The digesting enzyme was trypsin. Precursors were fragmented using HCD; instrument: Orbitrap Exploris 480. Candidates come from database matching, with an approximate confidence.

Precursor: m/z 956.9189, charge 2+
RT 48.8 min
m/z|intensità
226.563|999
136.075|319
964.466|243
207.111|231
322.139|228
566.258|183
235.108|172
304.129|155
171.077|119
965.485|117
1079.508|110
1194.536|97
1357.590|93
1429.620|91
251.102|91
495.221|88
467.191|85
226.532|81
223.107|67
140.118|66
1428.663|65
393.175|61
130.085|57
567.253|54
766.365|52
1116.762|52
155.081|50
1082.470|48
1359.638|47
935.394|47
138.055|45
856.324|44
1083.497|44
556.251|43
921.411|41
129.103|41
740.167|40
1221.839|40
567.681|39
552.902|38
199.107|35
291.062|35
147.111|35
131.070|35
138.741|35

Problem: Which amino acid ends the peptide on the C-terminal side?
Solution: K, that is, lysine.

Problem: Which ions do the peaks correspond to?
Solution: y1-18 (129.103), y1-17 (130.085), imm(Y) (136.075), y1 (147.111), PT internal (199.107), a2 (207.111), YS-28 internal (223.107), b2 (235.108), YS internal (251.102), b3-18 (304.129), b3 (322.139), b4-18 (467.191), y4 (495.221), b5 (556.251), y5 (566.258), y7 (766.365), y16(2+) (921.411), y9 (964.466), y10 (1079.508), y11 (1194.536), y12 (1357.590)

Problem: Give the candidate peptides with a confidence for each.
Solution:
  AYSYAYDDPTSIATC[Carbamidomethyl]SK (99%)

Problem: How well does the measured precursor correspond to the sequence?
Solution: The calculated m/z comes out at 956.9171, for an error of +1.9 ppm.

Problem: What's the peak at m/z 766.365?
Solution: m/z: 766.365 | Ion: y7 | Description: the last 7 residues (SIATCSK), charge 1+

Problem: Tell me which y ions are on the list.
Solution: y1, y4, y5, y7, y9, y10, y11, y12 and y16.